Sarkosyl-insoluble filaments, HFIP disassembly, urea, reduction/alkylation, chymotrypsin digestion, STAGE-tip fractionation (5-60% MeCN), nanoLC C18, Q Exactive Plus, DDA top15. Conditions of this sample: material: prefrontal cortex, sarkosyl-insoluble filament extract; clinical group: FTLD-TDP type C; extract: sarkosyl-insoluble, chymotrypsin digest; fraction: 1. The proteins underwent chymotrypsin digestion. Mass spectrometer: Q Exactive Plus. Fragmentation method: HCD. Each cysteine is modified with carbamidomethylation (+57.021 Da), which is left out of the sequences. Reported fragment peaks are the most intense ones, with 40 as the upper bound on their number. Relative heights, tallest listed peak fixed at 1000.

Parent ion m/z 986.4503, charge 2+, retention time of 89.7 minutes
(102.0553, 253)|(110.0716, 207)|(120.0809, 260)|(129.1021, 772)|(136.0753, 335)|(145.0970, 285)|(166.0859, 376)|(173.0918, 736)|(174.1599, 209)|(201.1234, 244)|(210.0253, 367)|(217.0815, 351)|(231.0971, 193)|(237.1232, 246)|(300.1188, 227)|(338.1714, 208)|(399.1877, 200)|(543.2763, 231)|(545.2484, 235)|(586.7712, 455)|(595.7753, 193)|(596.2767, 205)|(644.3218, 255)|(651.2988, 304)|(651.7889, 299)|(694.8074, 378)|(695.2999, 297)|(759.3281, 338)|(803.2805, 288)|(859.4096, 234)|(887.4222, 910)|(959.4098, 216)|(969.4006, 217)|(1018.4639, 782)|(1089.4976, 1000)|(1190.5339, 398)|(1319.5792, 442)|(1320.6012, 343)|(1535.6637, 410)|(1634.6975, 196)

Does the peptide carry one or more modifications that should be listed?
No, none to report.

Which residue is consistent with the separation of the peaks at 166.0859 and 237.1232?
The step is 71.0373; alanine (A) has residue mass 71.0371 and matches it.

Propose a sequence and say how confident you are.
TQGRDDTIMATESEVTAF
Estimated confidence: 0.99

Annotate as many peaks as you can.
| m/z | ion |
|---|---|
| 102.06 | immonium E |
| 120.08 | immonium F |
| 145.10 | int. AT-CO |
| 166.09 | y1 |
| 173.09 | int. AT |
| 201.12 | int. VT |
| 217.08 | int. DT |
| 231.10 | int. TE |
| 237.12 | y2 |
| 338.17 | y3 |
| 545.25 | b10²⁺ |
| 586.77 | b11-H2O²⁺ |
| 595.78 | b11²⁺ |
| 596.28 | b11²⁺+i |
| 651.30 | b12-H2O²⁺ |
| 651.79 | b12-NH3²⁺ |
| 694.81 | b13-H2O²⁺ |
| 695.30 | b13-NH3²⁺ |
| 759.33 | b14-H2O²⁺ |
| 887.42 | b8 |
| 1018.46 | b9 |
| 1089.50 | b10 |
| 1190.53 | b11 |
| 1319.58 | b12 |
| 1535.66 | b14 |